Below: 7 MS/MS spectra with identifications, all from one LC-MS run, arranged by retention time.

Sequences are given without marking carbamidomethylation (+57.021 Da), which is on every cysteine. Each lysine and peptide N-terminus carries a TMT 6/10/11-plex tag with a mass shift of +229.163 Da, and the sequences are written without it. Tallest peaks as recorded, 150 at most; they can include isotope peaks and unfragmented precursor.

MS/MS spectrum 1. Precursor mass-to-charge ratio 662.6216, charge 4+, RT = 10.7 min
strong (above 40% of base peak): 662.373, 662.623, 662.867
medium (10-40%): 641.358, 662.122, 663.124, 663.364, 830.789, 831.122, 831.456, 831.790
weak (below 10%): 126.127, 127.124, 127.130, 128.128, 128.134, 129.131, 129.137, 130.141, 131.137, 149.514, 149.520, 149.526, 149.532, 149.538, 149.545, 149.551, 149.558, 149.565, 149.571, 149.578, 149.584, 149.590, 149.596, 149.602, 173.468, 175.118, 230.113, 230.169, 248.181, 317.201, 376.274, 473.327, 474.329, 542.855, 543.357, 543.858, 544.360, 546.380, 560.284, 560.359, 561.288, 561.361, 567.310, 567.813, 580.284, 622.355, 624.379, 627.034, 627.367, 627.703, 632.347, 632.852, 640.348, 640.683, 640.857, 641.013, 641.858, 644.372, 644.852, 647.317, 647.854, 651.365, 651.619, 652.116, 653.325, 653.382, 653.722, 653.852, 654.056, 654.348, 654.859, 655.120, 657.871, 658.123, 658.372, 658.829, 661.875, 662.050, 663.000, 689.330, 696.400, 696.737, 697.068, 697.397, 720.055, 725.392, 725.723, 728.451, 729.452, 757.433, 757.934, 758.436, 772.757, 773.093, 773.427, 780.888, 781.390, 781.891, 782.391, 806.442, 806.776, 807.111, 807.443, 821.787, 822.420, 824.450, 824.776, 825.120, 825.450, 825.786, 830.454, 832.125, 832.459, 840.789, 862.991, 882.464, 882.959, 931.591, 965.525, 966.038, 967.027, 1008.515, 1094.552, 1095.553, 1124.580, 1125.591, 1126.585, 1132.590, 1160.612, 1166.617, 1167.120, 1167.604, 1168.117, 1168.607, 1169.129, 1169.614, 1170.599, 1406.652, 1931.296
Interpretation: TGGDESKPSEDKPASPK isolated at M+1 (0.99)
Chemical formula: C103[13C]16H196N24[15N]4O38
Calculated mass: 2645.4684 Da
Intensity explained: 44%
Neutral mass: 2646.457 Da (M+1 peak)
Peak assignments:
m/z 376.274: y1
m/z 473.327: y2
m/z 560.359: y3
m/z 728.451: y5
m/z 543.357: y6^2
m/z 757.433: y10^2
m/z 624.379: y11^3
m/z 653.382: y12^3
m/z 696.400: y13^3
m/z 772.757: y16^3
m/z 560.284: b4
m/z 689.330: b5
m/z 567.310: b7^2
m/z 781.390: b11^2
m/z 640.348: b12^3
m/z 725.392: b15^3
m/z 657.871: precursor-H2O^4
m/z 662.373: precursor^4
m/z 230.169: intact tag
m/z 126.127: reporter ion
m/z 127.124: reporter ion
m/z 127.130: reporter ion
m/z 128.128: reporter ion
m/z 128.134: reporter ion
m/z 129.131: reporter ion
m/z 129.137: reporter ion
m/z 130.141: reporter ion
m/z 131.137: reporter ion
m/z 474.329: y2 13C
m/z 543.858: y6^2 13C
m/z 544.360: y6^2 13C2
m/z 561.288: b4 13C
m/z 561.361: y3 13C
m/z 567.813: b7^2 13C
m/z 640.683: b12^3 13C
m/z 641.013: b12^3 13C2
m/z 653.722: y12^3 13C
m/z 654.056: y12^3 13C2
m/z 658.123: precursor-H2O^4 13C
m/z 658.372: precursor-H2O^4 13C2
m/z 662.623: precursor^4 13C
m/z 696.737: y13^3 13C
m/z 697.068: y13^3 13C2
m/z 697.397: y13^3 13C3
m/z 725.723: b15^3 13C
m/z 729.452: y5 13C
m/z 757.934: y10^2 13C
m/z 758.436: y10^2 13C2
m/z 773.093: y16^3 13C
m/z 773.427: y16^3 13C2
m/z 781.891: b11^2 13C
m/z 782.391: b11^2 13C2

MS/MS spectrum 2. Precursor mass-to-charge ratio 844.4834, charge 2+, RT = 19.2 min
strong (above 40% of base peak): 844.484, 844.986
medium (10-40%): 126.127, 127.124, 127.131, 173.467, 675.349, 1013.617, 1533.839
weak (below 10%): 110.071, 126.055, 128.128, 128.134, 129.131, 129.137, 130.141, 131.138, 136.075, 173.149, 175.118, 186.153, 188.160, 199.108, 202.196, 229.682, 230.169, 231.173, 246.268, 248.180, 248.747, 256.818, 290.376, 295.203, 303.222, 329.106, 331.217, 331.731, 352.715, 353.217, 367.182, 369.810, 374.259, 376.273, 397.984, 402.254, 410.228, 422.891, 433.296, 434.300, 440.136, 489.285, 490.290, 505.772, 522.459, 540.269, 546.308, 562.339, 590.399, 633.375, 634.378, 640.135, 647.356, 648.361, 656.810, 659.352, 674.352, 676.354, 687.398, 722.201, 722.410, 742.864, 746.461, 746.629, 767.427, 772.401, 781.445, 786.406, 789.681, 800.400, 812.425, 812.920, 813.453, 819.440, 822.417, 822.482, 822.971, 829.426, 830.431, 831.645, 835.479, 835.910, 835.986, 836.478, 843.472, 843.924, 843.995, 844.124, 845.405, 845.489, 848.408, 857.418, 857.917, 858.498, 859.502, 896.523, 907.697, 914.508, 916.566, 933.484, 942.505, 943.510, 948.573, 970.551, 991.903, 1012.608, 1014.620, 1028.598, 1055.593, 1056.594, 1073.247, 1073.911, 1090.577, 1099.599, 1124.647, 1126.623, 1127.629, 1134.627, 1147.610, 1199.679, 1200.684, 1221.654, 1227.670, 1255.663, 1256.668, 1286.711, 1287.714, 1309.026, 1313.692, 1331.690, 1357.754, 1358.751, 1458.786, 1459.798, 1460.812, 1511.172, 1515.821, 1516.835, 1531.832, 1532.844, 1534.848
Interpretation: TASGEPGLLAQ(+0.98)GK (0.99)
Chemical formula: C68[13C]8H128N16[15N]2O24
Calculated mass: 1686.9558 Da
Precursor error: -2.1 ppm
Intensity explained: 76%
Neutral mass: 1686.952 Da
Peak assignments:
m/z 376.273: y1
m/z 433.296: y2
m/z 562.339: y3
m/z 633.375: y4
m/z 746.461: y5
m/z 916.566: y7
m/z 1013.617: y8
m/z 1199.679: y10
m/z 1286.711: y11
m/z 1357.754: y12
m/z 331.217: b1
m/z 402.254: b2
m/z 489.285: b3
m/z 546.308: b4
m/z 675.349: b5
m/z 772.401: b6
m/z 829.426: b7
m/z 942.505: b8
m/z 1055.593: b9
m/z 1126.623: b10
m/z 1255.663: b11
m/z 1124.647: y9-H2O
m/z 303.222: a1
m/z 374.259: a2
m/z 647.356: a5
m/z 914.508: a8
m/z 1227.670: a11
m/z 835.479: precursor-H2O^2
m/z 844.484: precursor^2
m/z 230.169: intact tag
m/z 126.127: reporter ion
m/z 127.124: reporter ion
m/z 127.131: reporter ion
m/z 128.128: reporter ion
m/z 128.134: reporter ion
m/z 129.131: reporter ion
m/z 129.137: reporter ion
m/z 130.141: reporter ion
m/z 131.138: reporter ion
m/z 231.173: intact tag 13C
m/z 434.300: y2 13C
m/z 490.290: b3 13C
m/z 634.378: y4 13C
m/z 648.361: a5 13C
m/z 676.354: b5 13C
m/z 830.431: b7 13C
m/z 835.986: precursor-H2O^2 13C
m/z 844.986: precursor^2 13C
m/z 845.489: precursor^2 13C2
m/z 943.510: b8 13C
m/z 1014.620: y8 13C
m/z 1056.594: b9 13C
m/z 1127.629: b10 13C
m/z 1200.684: y10 13C
m/z 1256.668: b11 13C
m/z 1287.714: y11 13C
m/z 1358.751: y12 13C

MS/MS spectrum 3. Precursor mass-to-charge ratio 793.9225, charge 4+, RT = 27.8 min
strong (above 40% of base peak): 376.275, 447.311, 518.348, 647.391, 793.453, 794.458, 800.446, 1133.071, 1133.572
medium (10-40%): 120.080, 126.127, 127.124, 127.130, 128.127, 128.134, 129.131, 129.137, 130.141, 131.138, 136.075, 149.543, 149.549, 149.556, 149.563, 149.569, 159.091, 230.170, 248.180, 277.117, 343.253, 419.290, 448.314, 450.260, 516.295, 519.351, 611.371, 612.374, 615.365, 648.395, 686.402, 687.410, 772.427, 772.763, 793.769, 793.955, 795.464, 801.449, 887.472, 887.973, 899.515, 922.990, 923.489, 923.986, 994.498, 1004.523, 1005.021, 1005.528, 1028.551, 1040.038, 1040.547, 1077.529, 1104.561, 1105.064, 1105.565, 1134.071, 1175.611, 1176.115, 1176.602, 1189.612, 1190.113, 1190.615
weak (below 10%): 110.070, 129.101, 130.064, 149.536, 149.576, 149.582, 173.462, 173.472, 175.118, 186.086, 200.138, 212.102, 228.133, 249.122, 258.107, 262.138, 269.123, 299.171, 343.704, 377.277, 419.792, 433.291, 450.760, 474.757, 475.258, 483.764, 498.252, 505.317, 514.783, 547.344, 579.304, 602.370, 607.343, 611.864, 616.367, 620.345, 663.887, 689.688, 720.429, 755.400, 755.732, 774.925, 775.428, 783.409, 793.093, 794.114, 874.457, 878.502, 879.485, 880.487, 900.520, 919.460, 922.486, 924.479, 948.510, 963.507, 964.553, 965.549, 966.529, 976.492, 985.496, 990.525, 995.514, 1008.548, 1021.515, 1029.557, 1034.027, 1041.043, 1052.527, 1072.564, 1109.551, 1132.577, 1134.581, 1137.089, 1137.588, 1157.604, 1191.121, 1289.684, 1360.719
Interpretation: ATNVANVEESGDKAYAEGLFEAAK isolated at M+1 (0.99)
Chemical formula: C131[13C]12H226N31[15N]3O46
Calculated mass: 3170.6704 Da
Intensity explained: 59%
Neutral mass: 3171.661 Da (M+1 peak)
Peak assignments:
m/z 376.275: y1
m/z 447.311: y2
m/z 518.348: y3
m/z 647.391: y4
m/z 878.502: y12^2
m/z 1072.564: y16^2
m/z 1137.089: y17^2
m/z 516.295: b3
m/z 615.365: b4
m/z 686.402: b5
m/z 800.446: b6
m/z 899.515: b7
m/z 1028.551: b8
m/z 1157.604: b9
m/z 887.472: b13^2
m/z 922.990: b14^2
m/z 1004.523: b15^2
m/z 1040.038: b16^2
m/z 1104.561: b17^2
m/z 1133.071: b18^2
m/z 1189.612: b19^2
m/z 995.514: b15-H2O^2
m/z 186.086: int AN
m/z 249.122: int FE-CO
m/z 258.107: int AEG
m/z 277.117: int FE
m/z 120.080: imm(F)
m/z 136.075: imm(Y)
m/z 230.170: intact tag
m/z 126.127: reporter ion
m/z 127.124: reporter ion
m/z 127.130: reporter ion
m/z 128.127: reporter ion
m/z 128.134: reporter ion
m/z 129.131: reporter ion
m/z 129.137: reporter ion
m/z 130.141: reporter ion
m/z 131.138: reporter ion
m/z 377.277: y1 13C
m/z 448.314: y2 13C
m/z 519.351: y3 13C
m/z 616.367: b4 13C
m/z 648.395: y4 13C
m/z 687.410: b5 13C
m/z 801.449: b6 13C
m/z 887.973: b13^2 13C
m/z 900.520: b7 13C
m/z 923.489: b14^2 13C
m/z 923.986: b14^2 13C2
m/z 924.479: b14^2 13C3
m/z 1005.021: b15^2 13C
m/z 1005.528: b15^2 13C2
m/z 1029.557: b8 13C
m/z 1040.547: b16^2 13C
m/z 1041.043: b16^2 13C2
m/z 1105.064: b17^2 13C
m/z 1105.565: b17^2 13C2
m/z 1133.572: b18^2 13C
m/z 1134.071: b18^2 13C2
m/z 1134.581: b18^2 13C3
m/z 1137.588: y17^2 13C
m/z 1190.113: b19^2 13C
m/z 1190.615: b19^2 13C2
m/z 1191.121: b19^2 13C3

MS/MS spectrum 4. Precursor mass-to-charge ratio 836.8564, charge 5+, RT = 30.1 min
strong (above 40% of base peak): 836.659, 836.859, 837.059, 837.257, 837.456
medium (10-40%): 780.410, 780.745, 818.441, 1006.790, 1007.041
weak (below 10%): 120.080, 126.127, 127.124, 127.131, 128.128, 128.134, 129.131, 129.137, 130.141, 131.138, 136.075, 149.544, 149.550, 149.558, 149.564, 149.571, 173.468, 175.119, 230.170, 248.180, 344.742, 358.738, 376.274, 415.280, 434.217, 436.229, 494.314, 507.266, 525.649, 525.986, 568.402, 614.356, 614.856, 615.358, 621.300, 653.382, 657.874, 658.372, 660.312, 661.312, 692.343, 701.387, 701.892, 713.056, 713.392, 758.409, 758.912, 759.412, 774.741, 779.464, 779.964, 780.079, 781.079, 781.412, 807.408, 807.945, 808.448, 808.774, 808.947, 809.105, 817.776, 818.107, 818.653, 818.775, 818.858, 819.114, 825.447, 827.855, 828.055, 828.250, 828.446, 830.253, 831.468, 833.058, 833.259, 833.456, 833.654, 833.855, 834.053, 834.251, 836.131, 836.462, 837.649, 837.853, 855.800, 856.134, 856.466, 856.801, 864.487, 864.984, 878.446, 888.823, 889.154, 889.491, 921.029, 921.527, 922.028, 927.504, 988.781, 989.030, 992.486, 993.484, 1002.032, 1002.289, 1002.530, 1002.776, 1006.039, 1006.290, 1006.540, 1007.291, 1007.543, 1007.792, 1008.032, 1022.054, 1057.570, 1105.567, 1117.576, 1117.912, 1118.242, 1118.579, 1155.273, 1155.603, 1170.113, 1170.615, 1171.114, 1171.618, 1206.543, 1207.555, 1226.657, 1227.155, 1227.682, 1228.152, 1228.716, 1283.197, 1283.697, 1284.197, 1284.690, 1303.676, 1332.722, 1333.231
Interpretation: KELGTFGNLRPCSFASDLLVNSSPLKPEVCR isolated at M+1 (0.99)
Chemical formula: C176[13C]12H307N46[15N]3O53S2
Calculated mass: 4178.2589 Da
Intensity explained: 76%
Neutral mass: 4179.246 Da (M+1 peak)
Peak assignments:
m/z 175.119: y1
m/z 434.217: y3
m/z 660.312: y5
m/z 614.356: y8^2
m/z 657.874: y9^2
m/z 701.387: y10^2
m/z 758.409: y11^2
m/z 807.945: y12^2
m/z 864.487: y13^2
m/z 921.029: y14^2
m/z 1022.054: y16^2
m/z 1057.570: y17^2
m/z 1117.576: y28^3
m/z 1155.273: y29^3
m/z 358.738: b2^2
m/z 415.280: b3^2
m/z 494.314: b5^2
m/z 653.382: b8^2
m/z 525.649: b10^3
m/z 713.056: b15^3
m/z 1170.113: b17^2
m/z 780.410: b17^3
m/z 1226.657: b18^2
m/z 818.107: b18^3
m/z 1283.197: b19^2
m/z 855.800: b19^3
m/z 1332.722: b20^2
m/z 888.823: b20^3
m/z 779.464: b10-NH3^2
m/z 833.058: precursor-H2O^5
m/z 833.259: precursor-NH3^5
m/z 836.659: precursor^5
m/z 568.402: int PLK
m/z 120.080: imm(F)
m/z 230.170: intact tag
m/z 126.127: reporter ion
m/z 127.124: reporter ion
m/z 127.131: reporter ion
m/z 128.128: reporter ion
m/z 128.134: reporter ion
m/z 129.131: reporter ion
m/z 129.137: reporter ion
m/z 130.141: reporter ion
m/z 131.138: reporter ion
m/z 525.986: b10^3 13C
m/z 614.856: y8^2 13C
m/z 615.358: y8^2 13C2
m/z 658.372: y9^2 13C
m/z 661.312: y5 13C
m/z 701.892: y10^2 13C
m/z 713.392: b15^3 13C
m/z 758.912: y11^2 13C
m/z 759.412: y11^2 13C2
m/z 779.964: b10-NH3^2 13C
m/z 780.745: b17^3 13C
m/z 781.079: b17^3 13C2
m/z 781.412: b17^3 13C3
m/z 808.448: y12^2 13C
m/z 808.947: y12^2 13C2
m/z 818.441: b18^3 13C
m/z 818.775: b18^3 13C2
m/z 819.114: b18^3 13C3
m/z 833.456: precursor-NH3^5 13C
m/z 833.654: precursor-NH3^5 13C2
m/z 833.855: precursor-NH3^5 13C3
m/z 836.859: precursor^5 13C
m/z 837.059: precursor^5 13C2
m/z 837.257: precursor^5 13C3
m/z 856.134: b19^3 13C
m/z 856.466: b19^3 13C2
m/z 856.801: b19^3 13C3
m/z 864.984: y13^2 13C
m/z 889.154: b20^3 13C
m/z 889.491: b20^3 13C2
m/z 921.527: y14^2 13C
m/z 922.028: y14^2 13C2
m/z 1117.912: y28^3 13C
m/z 1118.242: y28^3 13C2
m/z 1118.579: y28^3 13C3
m/z 1155.603: y29^3 13C
m/z 1170.615: b17^2 13C
m/z 1171.114: b17^2 13C2
m/z 1171.618: b17^2 13C3
m/z 1227.155: b18^2 13C
m/z 1283.697: b19^2 13C
m/z 1284.197: b19^2 13C2
m/z 1284.690: b19^2 13C3
m/z 1333.231: b20^2 13C

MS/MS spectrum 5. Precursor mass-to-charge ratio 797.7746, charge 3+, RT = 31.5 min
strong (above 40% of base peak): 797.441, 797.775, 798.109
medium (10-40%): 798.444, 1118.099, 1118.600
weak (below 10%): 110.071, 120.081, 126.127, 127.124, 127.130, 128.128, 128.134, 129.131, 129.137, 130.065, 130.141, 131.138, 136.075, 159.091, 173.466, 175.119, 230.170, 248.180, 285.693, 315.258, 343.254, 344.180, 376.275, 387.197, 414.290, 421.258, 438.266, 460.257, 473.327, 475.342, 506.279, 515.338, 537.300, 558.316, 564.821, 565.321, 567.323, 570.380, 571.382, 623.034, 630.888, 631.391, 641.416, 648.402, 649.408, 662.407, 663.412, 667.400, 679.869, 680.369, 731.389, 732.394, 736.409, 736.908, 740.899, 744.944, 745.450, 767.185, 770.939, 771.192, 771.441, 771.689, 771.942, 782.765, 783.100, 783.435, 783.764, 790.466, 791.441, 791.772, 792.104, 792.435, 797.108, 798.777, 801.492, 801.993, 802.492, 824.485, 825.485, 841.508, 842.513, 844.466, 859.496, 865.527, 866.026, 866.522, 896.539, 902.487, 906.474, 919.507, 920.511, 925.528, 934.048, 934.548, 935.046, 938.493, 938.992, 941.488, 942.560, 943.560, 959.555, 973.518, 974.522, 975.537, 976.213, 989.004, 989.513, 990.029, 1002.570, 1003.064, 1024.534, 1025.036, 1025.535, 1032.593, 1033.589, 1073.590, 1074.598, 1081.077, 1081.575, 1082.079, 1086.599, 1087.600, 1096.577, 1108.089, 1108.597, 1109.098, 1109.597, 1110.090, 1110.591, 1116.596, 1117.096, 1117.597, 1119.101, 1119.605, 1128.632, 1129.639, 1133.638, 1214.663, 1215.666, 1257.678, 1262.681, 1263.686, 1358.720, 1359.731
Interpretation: LATFQELTEWTPKPDR isolated at M+1 (0.99)
Chemical formula: C104[13C]8H174N24[15N]2O31
Calculated mass: 2389.3047 Da
Intensity explained: 70%
Neutral mass: 2390.302 Da (M+1 peak)
Peak assignments:
m/z 175.119: y1
m/z 387.197: y3
m/z 841.508: y5
m/z 421.258: y5^2
m/z 942.560: y6
m/z 1128.632: y7
m/z 564.821: y7^2
m/z 1257.678: y8
m/z 1358.720: y9
m/z 679.869: y9^2
m/z 736.409: y10^2
m/z 938.493: y13^2
m/z 1024.534: y15^2
m/z 343.254: b1
m/z 414.290: b2
m/z 515.338: b3
m/z 662.407: b4
m/z 790.466: b5
m/z 919.507: b6
m/z 1032.593: b7
m/z 1133.638: b8
m/z 1262.681: b9
m/z 1002.570: b13^2
m/z 1108.597: b15^2
m/z 824.485: y5-NH3
m/z 925.528: y6-NH3
m/z 902.487: b6-NH3
m/z 315.258: a1
m/z 791.441: precursor-H2O^3
m/z 791.772: precursor-NH3^3
m/z 797.441: precursor^3
m/z 344.180: int ELT
m/z 667.400: int PKPD
m/z 120.081: imm(F)
m/z 159.091: imm(W)
m/z 230.170: intact tag
m/z 126.127: reporter ion
m/z 127.124: reporter ion
m/z 127.130: reporter ion
m/z 128.128: reporter ion
m/z 128.134: reporter ion
m/z 129.131: reporter ion
m/z 129.137: reporter ion
m/z 130.141: reporter ion
m/z 131.138: reporter ion
m/z 565.321: y7^2 13C
m/z 663.412: b4 13C
m/z 680.369: y9^2 13C
m/z 736.908: y10^2 13C
m/z 792.104: precursor-NH3^3 13C
m/z 792.435: precursor-NH3^3 13C2
m/z 797.775: precursor^3 13C
m/z 798.109: precursor^3 13C2
m/z 798.444: precursor^3 13C3
m/z 825.485: y5-NH3 13C
m/z 842.513: y5 13C
m/z 920.511: b6 13C
m/z 938.992: y13^2 13C
m/z 943.560: y6 13C
m/z 1003.064: b13^2 13C
m/z 1025.036: y15^2 13C
m/z 1025.535: y15^2 13C2
m/z 1033.589: b7 13C
m/z 1109.098: b15^2 13C
m/z 1109.597: b15^2 13C2
m/z 1110.090: b15^2 13C3
m/z 1129.639: y7 13C
m/z 1263.686: b9 13C
m/z 1359.731: y9 13C

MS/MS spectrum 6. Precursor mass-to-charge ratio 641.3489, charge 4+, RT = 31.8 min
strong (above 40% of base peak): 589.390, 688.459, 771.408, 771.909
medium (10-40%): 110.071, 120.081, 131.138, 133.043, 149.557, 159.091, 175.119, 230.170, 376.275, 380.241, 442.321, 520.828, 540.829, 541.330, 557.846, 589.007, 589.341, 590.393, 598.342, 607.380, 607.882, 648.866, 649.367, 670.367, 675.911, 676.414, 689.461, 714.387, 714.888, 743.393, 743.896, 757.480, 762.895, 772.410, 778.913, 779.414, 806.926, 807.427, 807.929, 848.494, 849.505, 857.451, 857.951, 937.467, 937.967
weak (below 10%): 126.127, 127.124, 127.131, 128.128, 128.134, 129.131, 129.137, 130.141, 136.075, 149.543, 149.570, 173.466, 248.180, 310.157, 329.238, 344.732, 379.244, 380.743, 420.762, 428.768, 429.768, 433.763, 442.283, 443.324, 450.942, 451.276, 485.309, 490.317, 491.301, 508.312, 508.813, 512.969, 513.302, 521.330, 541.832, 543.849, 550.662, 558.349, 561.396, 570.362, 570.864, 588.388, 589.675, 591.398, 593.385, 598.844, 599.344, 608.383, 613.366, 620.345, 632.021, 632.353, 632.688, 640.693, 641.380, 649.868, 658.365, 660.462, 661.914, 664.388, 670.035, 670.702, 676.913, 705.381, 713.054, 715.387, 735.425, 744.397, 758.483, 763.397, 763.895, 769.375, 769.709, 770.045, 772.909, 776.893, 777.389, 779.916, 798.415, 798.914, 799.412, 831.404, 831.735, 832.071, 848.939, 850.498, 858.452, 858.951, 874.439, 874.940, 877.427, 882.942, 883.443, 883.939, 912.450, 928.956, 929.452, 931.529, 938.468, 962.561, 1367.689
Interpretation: VLFVCTANMTDTIPRPLLDR isolated at M+1 (0.99)
Chemical formula: C110[13C]4H190N29[15N]O32S2
Calculated mass: 2560.3708 Da
Intensity explained: 62%
Neutral mass: 2561.366 Da (M+1 peak)
Peak assignments:
m/z 175.119: y1
m/z 613.366: y5
m/z 433.763: y7^2
m/z 540.829: y9^2
m/z 598.342: y10^2
m/z 648.866: y11^2
m/z 714.387: y12^2
m/z 771.408: y13^2
m/z 806.926: y14^2
m/z 857.451: y15^2
m/z 937.467: y16^2
m/z 329.238: b1
m/z 442.321: b2
m/z 589.390: b3
m/z 688.459: b4
m/z 848.494: b5
m/z 589.341: y10-H2O^2
m/z 705.381: y12-H2O^2
m/z 762.895: y13-NH3^2
m/z 798.415: y14-NH3^2
m/z 848.939: y15-NH3^2
m/z 928.956: y16-NH3^2
m/z 931.529: b6-H2O
m/z 561.396: a3
m/z 660.462: a4
m/z 120.081: imm(F)
m/z 133.043: imm(C(cam))
m/z 230.170: intact tag
m/z 126.127: reporter ion
m/z 127.124: reporter ion
m/z 127.131: reporter ion
m/z 128.128: reporter ion
m/z 128.134: reporter ion
m/z 129.131: reporter ion
m/z 129.137: reporter ion
m/z 130.141: reporter ion
m/z 131.138: reporter ion
m/z 443.324: b2 13C
m/z 541.330: y9^2 13C
m/z 541.832: y9^2 13C2
m/z 590.393: b3 13C
m/z 591.398: b3 13C2
m/z 598.844: y10^2 13C
m/z 599.344: y10^2 13C2
m/z 649.367: y11^2 13C
m/z 649.868: y11^2 13C2
m/z 689.461: b4 13C
m/z 714.888: y12^2 13C
m/z 715.387: y12^2 13C2
m/z 763.397: y13-NH3^2 13C
m/z 763.895: y13-NH3^2 13C2
m/z 771.909: y13^2 13C
m/z 772.410: y13^2 13C2
m/z 772.909: y13^2 13C3
m/z 798.914: y14-NH3^2 13C
m/z 799.412: y14-NH3^2 13C2
m/z 807.427: y14^2 13C
m/z 807.929: y14^2 13C2
m/z 849.505: b5 13C
m/z 857.951: y15^2 13C
m/z 858.452: y15^2 13C2
m/z 858.951: y15^2 13C3
m/z 929.452: y16-NH3^2 13C
m/z 937.967: y16^2 13C
m/z 938.468: y16^2 13C2

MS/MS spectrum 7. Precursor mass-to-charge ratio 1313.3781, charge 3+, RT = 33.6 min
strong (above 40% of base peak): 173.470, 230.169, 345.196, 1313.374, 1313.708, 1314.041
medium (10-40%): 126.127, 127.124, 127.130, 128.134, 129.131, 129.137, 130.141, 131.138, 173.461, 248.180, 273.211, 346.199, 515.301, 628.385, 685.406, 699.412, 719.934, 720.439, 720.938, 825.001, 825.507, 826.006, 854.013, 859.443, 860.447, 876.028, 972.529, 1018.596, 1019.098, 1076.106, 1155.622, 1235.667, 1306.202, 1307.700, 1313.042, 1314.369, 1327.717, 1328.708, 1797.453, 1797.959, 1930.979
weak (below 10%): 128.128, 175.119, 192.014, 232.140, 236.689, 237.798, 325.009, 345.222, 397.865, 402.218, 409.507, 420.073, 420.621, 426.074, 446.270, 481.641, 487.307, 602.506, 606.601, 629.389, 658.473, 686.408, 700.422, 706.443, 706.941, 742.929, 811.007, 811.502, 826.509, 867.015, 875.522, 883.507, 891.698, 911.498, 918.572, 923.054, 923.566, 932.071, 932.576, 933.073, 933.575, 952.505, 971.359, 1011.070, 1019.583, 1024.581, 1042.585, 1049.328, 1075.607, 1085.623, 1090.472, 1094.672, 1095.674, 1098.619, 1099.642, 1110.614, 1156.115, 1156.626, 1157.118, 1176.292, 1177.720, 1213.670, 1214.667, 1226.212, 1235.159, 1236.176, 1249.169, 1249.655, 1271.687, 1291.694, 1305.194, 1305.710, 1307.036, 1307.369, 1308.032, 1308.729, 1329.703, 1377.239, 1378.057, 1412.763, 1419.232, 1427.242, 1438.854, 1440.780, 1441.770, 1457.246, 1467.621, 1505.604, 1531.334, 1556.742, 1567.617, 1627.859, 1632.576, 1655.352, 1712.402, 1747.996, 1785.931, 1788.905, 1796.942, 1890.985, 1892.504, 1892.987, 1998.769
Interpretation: N(+0.98)GLLGPELGKPITIGDDCWIGGGAIICPGVTIGR isolated at M+2 (0.90)
Chemical formula: C169[13C]8H289N43[15N]2O51S2
Calculated mass: 3935.1055 Da
Intensity explained: 49%
Neutral mass: 3937.112 Da (M+2 peak)
Peak assignments:
m/z 175.119: y1
m/z 232.140: y2
m/z 345.222: y3
m/z 446.270: y4
m/z 699.412: y7
m/z 859.443: y8
m/z 972.529: y9
m/z 1085.623: y10
m/z 1213.670: y12
m/z 1327.717: y14
m/z 1440.780: y15
m/z 345.196: b1
m/z 402.218: b2
m/z 515.301: b3
m/z 628.385: b4
m/z 685.406: b5
m/z 911.498: b7
m/z 1024.581: b8
m/z 1438.854: b10
m/z 719.934: b10^2
m/z 825.001: b12^2
m/z 875.522: b13^2
m/z 932.071: b14^2
m/z 1075.607: b17^2
m/z 1155.622: b18^2
m/z 1305.194: b20^2
m/z 1419.232: y25-H2O^2
m/z 867.015: b13-NH3^2
m/z 923.054: b14-H2O^2
m/z 487.307: a3
m/z 883.507: a7
m/z 1307.036: precursor-NH3^3
m/z 230.169: intact tag
m/z 126.127: reporter ion
m/z 127.124: reporter ion
m/z 127.130: reporter ion
m/z 128.128: reporter ion
m/z 128.134: reporter ion
m/z 129.131: reporter ion
m/z 129.137: reporter ion
m/z 130.141: reporter ion
m/z 131.138: reporter ion
m/z 346.199: b1 13C
m/z 629.389: b4 13C
m/z 686.408: b5 13C
m/z 700.422: y7 13C
m/z 720.439: b10^2 13C
m/z 720.938: b10^2 13C2
m/z 825.507: b12^2 13C
m/z 826.006: b12^2 13C2
m/z 826.509: b12^2 13C3
m/z 860.447: y8 13C
m/z 876.028: b13^2 13C
m/z 932.576: b14^2 13C
m/z 933.073: b14^2 13C2
m/z 933.575: b14^2 13C3
m/z 1076.106: b17^2 13C
m/z 1156.115: b18^2 13C
m/z 1156.626: b18^2 13C2
m/z 1157.118: b18^2 13C3
m/z 1214.667: y12 13C
m/z 1307.369: precursor-NH3^3 13C
m/z 1307.700: precursor-NH3^3 13C2
m/z 1308.032: precursor-NH3^3 13C3

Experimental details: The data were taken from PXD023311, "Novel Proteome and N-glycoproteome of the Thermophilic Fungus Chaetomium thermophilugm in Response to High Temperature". Organism of origin: Thermochaetoides thermophila. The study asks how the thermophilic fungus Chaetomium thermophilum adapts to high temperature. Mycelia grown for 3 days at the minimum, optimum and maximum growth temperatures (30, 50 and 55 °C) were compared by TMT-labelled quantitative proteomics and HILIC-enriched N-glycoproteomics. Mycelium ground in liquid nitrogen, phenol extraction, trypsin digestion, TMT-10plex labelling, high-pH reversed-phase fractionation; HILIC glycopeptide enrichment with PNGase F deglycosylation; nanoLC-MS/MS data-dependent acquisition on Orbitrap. Recorded for this sample: strain: CGMCC 3.17990; material: mycelium; medium: CCM medium; time: 3 days growth; temperature: 30, 50 and 55 °C mixed in one TMT set; fraction: 12. The peptides result from digestion with trypsin. Which instrument and fragmentation? Q Exactive Plus and HCD.